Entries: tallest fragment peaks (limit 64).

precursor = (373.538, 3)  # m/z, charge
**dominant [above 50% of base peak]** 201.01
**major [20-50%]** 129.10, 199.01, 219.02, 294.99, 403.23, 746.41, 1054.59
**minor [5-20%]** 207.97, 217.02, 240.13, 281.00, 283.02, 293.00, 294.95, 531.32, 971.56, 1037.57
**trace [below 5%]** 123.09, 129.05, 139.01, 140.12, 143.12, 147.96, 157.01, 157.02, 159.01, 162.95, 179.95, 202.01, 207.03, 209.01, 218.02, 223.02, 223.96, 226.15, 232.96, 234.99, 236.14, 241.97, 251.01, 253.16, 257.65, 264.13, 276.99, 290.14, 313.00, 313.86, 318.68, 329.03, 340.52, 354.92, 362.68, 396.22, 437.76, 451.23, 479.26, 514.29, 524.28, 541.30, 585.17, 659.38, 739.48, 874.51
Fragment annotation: y2 +RD (290.14), y3 +L (403.23), y4 +K (531.32), y5 +Q (659.38), y6 +S (746.41), y7 +K (874.51), y7^2 (437.76), y8 +P (971.56), y4-17 (514.29), y4-17^2 (257.65), b4-64 (396.22), b5-64 (524.28)
Best candidate: M[Oxidation]PKSQKLRD
Certainty: 99%
Intensity explained: 16%
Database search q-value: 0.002
Protein match: 1-phosphatidylinositol 4,5-bisphosphate phosphodiesterase beta-2 (PLCB2, Q00722)
Neutral mass: 1117.592 Da

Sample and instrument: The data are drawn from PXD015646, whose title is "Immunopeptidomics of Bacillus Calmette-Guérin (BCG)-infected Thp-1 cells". Recorded for this sample: organism: Homo sapiens infected with Mycobacterium bovis BCG; strain: THP-1; material: macrophage-like cells (PMA-differentiated); treatment: infection with BCG-GFP; extract: HLA class I-bound peptides (W6/32 immunoprecipitation); fraction: pooled even HPLC fractions. These peptides were analyzed without prior protease digestion. MS used: Orbitrap Fusion Lumos.